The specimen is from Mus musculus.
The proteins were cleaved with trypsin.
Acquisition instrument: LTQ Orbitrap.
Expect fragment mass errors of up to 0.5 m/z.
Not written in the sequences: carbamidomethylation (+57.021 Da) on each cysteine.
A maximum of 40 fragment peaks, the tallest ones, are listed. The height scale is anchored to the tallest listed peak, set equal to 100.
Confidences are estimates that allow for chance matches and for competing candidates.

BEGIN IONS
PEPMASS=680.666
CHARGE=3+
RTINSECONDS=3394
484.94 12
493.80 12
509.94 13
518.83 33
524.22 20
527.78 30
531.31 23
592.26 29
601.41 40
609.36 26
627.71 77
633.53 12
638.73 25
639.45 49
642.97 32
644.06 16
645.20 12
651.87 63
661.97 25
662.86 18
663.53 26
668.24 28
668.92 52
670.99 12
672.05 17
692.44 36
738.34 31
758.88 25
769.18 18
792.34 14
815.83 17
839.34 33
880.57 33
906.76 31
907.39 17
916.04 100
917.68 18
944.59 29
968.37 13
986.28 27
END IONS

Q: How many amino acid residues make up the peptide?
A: 19 residues.

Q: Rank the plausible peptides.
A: THSPQTSAMLFTVDNEAGK[Label:13C(6)], probability 99%

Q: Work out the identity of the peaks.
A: y9(2+) 493.80, y5 524.22, b10(2+) 527.78, b11-H2O(2+) 592.26, b11(2+) 601.41, y6 639.45, b13-H2O(2+) 692.44, y7 738.34, b14(2+) 758.88, b8-H2O 792.34, b15(2+) 815.83, y8 839.34, b16(2+) 880.57, b17(2+) 916.04, b18(2+) 944.59, y9 986.28

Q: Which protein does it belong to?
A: Alanine--tRNA ligase, cytoplasmic (Aars1, Q8BGQ7), residues 880 to 898.

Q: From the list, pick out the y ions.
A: y5, y6, y7, y8 and y9.

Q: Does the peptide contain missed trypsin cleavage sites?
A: Missed cleavages: none.